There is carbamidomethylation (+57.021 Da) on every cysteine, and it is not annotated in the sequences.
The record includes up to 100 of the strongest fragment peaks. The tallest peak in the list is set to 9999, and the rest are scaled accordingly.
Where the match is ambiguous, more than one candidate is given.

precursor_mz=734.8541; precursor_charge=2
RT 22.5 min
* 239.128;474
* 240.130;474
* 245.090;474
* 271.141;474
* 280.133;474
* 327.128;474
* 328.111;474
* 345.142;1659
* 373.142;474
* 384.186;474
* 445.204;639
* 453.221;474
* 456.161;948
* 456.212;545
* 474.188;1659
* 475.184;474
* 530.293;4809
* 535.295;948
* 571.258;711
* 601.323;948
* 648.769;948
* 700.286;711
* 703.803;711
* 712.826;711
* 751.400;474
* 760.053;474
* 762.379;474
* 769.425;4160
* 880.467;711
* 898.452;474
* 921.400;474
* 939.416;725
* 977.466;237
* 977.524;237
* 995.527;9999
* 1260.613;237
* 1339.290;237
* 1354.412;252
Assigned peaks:
327.128  b4-H2O+
345.142  b4+
474.188  b5+
530.293  y6+
601.323  y7+
700.286  b7+
751.400  y9-H2O+
769.425  y9+
880.467  y10-H2O+
898.452  y10+
921.400  b10-H2O+
939.416  b10+
977.524  y11-H2O+
995.527  y11+
Possible peptides:
1. TAGDEPEPAAPAAGSK | 0.90
Modified residues: none; Calculated mass: 1467.6842 Da; Mass error: +6.5 ppm; Bonds covered: 6 of 15; Protein match: Eukaryotic translation initiation factor 3 subunit G (EIF3G, A0A8C7U6S7); Protein positions: 399-414; Neutral mass: 1467.694 Da

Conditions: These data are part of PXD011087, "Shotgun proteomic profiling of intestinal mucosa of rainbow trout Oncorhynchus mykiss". Sample from Oncorhynchus mykiss. Conditions of this sample: material: posterior intestinal mucosa; treatment: Yersinia ruckeri biotype 2 (A7959-11) bath exposure; time: 3 days post exposure; extract: FASP tryptic digest. The protein sample was treated with trypsin for digestion. Instrument = TripleTOF 5600.